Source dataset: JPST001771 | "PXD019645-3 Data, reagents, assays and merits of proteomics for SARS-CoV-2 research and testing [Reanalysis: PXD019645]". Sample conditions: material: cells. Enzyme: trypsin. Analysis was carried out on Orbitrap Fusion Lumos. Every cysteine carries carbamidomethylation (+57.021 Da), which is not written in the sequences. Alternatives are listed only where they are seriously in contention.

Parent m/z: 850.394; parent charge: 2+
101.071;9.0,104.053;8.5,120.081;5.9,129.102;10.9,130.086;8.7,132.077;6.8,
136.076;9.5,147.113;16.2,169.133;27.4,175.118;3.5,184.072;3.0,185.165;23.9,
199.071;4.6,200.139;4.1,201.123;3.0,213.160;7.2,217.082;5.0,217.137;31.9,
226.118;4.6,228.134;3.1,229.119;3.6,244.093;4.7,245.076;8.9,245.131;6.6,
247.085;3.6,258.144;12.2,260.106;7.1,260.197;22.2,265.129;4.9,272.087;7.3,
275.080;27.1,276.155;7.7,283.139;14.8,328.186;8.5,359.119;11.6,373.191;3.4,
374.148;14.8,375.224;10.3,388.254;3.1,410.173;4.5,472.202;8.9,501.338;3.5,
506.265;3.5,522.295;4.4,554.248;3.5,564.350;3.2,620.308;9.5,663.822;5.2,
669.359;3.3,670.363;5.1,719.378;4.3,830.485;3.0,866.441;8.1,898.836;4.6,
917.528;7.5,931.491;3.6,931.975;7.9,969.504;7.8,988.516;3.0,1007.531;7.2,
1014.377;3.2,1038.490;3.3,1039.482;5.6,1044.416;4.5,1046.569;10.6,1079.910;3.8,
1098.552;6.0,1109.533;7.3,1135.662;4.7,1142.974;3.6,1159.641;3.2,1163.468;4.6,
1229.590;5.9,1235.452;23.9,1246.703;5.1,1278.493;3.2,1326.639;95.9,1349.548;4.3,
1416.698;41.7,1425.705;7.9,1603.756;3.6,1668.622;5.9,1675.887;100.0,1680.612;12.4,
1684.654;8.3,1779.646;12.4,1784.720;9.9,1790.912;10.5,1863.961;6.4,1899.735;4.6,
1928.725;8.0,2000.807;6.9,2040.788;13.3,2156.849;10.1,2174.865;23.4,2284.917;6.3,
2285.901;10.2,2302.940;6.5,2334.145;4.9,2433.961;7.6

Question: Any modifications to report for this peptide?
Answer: Negative.

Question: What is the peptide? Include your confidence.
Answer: NCVPMEFEEYLLR
Confidence: 0.99

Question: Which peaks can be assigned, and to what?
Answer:
* 104.053 = imm M
* 120.081 = imm F
* 136.076 = imm Y
* 175.118 = y1+
* 247.085 = a2+
* 275.080 = b2+
* 374.148 = b3+
* 564.350 = y4+
* 663.822 = y10++
* 969.504 = y7+
* 1098.552 = y8+
* 1229.590 = y9+
* 1326.639 = y10+
* 1425.705 = y11+

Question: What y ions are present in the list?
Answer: y1, y4, y7, y8, y9, y10 and y11.

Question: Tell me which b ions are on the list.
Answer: b2 and b3.